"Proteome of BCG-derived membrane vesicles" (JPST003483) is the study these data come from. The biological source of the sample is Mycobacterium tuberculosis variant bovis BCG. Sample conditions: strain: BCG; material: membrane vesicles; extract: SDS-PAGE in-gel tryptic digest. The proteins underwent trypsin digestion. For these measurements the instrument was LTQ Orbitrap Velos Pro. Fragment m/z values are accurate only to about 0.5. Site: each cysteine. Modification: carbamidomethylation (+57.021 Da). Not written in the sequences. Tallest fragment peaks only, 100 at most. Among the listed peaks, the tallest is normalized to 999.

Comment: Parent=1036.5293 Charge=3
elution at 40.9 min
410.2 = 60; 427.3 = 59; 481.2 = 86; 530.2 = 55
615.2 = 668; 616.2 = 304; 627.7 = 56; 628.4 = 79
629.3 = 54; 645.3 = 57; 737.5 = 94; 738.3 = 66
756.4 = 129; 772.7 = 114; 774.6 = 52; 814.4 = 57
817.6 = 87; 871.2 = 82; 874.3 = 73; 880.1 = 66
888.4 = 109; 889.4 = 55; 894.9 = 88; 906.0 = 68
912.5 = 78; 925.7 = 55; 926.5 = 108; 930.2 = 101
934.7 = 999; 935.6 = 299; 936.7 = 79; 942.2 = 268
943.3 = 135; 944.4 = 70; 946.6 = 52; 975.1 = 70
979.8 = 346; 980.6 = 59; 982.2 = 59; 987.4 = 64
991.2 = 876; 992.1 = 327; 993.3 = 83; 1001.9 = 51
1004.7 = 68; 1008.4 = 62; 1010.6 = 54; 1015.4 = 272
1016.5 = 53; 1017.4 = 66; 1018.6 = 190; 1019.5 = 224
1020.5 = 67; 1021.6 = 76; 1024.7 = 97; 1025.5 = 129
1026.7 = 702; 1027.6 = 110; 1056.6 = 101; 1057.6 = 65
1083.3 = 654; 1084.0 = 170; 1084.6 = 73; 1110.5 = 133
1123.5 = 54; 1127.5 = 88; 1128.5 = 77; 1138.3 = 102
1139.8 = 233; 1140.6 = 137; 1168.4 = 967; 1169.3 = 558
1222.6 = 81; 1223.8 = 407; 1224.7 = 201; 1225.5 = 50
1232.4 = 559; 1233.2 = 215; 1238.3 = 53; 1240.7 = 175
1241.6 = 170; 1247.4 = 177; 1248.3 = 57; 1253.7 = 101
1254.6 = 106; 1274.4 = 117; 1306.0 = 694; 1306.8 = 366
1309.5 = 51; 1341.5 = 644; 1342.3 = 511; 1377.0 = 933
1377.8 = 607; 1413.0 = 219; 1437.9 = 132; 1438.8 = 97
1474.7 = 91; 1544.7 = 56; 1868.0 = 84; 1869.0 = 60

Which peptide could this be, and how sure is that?
- GNLAAAM[Oxidation]QGLLALPLLAGYDIHASDPQSAGR (99%)

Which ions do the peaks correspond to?
y18^2 934.7, y23^2 1168.4, y27^2 1377.0, y19^2 991.2, y20^2 1026.7, y25^2 1306.0, y6 615.2, y21^2 1083.3, y26^2 1341.5, y24^2 1232.4, y29^3 979.8, y6+i 616.2, y28^3 942.2, y22^2 1139.8, b25^2 1247.4, b13 1240.7, b13+i 1241.6, b22^2 or b12-NH3 1110.5, b8-NH3 756.4, y10 1025.5, y15^2 772.7, y9 888.4, b10-NH3 926.5, y11 1138.3, b11 1056.6, y12 1253.7, y14^2 737.5, b12 1127.5, y8 817.6, b6-NH3 481.2, y18 1868.0, b13-H2O 1222.6, b7-NH3 628.4, b12+i 1128.5, b11+i 1057.6, y10-NH3 1008.4, b5-NH3 410.2, y18+i 1869.0, b5 427.3, b7 645.3, y15 1544.7, y9+i 889.4

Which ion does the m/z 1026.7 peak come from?
m/z 1026.7 = y20^2; the last 20 residues (ALPLLAGYDIHASDPQSAGR), charge 2+.